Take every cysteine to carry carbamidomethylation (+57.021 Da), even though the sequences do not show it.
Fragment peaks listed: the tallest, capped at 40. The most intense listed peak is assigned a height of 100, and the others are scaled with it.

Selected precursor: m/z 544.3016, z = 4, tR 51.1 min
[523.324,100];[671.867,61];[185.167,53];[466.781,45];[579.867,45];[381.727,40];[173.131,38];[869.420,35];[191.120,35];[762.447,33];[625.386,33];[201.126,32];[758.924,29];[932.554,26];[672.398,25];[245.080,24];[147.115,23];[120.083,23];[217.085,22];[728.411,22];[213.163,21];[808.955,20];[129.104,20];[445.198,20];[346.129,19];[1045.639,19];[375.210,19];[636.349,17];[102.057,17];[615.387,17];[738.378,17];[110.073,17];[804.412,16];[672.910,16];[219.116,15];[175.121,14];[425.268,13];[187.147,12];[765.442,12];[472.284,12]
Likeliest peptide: ITDEISGDNAILGIHSIHLR (0.90)
Modifications: none; Theoretical neutral mass: 2173.1491 Da; Precursor mass error: +12.9 ppm; Matched intensity: 54%; Cleavages seen: 8 of 19; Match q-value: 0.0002; Protein match: VOC family protein (RAK27_09740, A0AAW9JZM9); Taxon: Carnobacterium maltaromaticum; Neutral mass: 2173.177 Da
Assignments: [(102.06, "Imm-E"), (110.07, "Imm-H"), (173.13, "internal IS-CO"), (175.12, "y1"), (187.15, "a2"), (201.13, "internal IS"), (217.09, "internal TD"), (245.08, "internal DE"), (346.13, "internal TDE"), (381.73, "y6^2+"), (425.27, "y3"), (445.20, "internal DEIS"), (466.78, "y8^2+"), (523.32, "y9^2+"), (579.87, "y10^2+"), (615.39, "y11^2+"), (625.39, "y5"), (762.45, "y6"), (932.55, "y8"), (1045.64, "y9")]

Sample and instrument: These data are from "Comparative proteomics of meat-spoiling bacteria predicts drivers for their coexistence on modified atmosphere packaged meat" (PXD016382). Proteolytic enzyme: trypsin. Acquired on Q Exactive HF-X with HCD.